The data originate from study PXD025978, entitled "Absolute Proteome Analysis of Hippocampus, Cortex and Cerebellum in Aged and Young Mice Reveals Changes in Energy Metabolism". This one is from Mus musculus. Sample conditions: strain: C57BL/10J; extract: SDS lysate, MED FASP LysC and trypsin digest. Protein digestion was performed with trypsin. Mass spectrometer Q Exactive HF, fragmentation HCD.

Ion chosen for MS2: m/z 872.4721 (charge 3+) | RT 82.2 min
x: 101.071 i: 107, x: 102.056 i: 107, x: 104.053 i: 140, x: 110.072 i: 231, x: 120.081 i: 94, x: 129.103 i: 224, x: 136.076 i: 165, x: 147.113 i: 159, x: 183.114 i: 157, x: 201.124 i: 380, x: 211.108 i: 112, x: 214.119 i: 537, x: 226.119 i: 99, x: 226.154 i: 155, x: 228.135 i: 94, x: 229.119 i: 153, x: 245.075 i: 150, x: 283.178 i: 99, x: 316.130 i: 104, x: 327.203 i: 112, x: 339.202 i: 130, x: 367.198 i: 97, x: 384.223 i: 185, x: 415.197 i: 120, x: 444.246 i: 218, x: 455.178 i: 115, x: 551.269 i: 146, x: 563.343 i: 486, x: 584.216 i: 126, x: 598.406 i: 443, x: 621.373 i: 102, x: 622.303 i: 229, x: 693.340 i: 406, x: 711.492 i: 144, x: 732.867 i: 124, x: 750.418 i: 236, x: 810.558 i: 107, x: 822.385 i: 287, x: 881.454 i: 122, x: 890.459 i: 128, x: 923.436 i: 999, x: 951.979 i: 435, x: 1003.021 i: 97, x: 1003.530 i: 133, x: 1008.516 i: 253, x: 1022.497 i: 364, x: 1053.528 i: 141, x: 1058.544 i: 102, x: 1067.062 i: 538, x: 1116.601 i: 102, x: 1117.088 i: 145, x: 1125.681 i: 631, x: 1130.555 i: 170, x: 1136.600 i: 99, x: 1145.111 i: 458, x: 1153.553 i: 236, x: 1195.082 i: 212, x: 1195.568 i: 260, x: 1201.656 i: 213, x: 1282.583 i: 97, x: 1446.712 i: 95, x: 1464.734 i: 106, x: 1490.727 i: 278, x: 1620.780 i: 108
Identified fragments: {"147.113": "y1", "598.406": "y5", "711.492": "y6", "810.558": "y7", "1125.681": "y9", "563.343": "y9++", "1003.021": "y16++", "1067.062": "y18++", "1116.601": "y19++", "1145.111": "y20++", "1201.656": "y21++", "214.119": "b2", "327.203": "b3", "384.223": "b4", "1490.727": "b14", "129.103": "y1-H2O", "1058.544": "y18-NH3++", "1136.600": "y20-NH3++", "367.198": "b4-NH3", "228.135": "int VGA", "415.197": "int PW[Dioxidation]V", "101.071": "immonium Q", "102.056": "immonium E", "136.076": "immonium Y", "1003.530": "y16++ iso1"}
Sequence: VNLGVGAYRTDESQPW[Dioxidation]VLPVVRK
How sure: tentative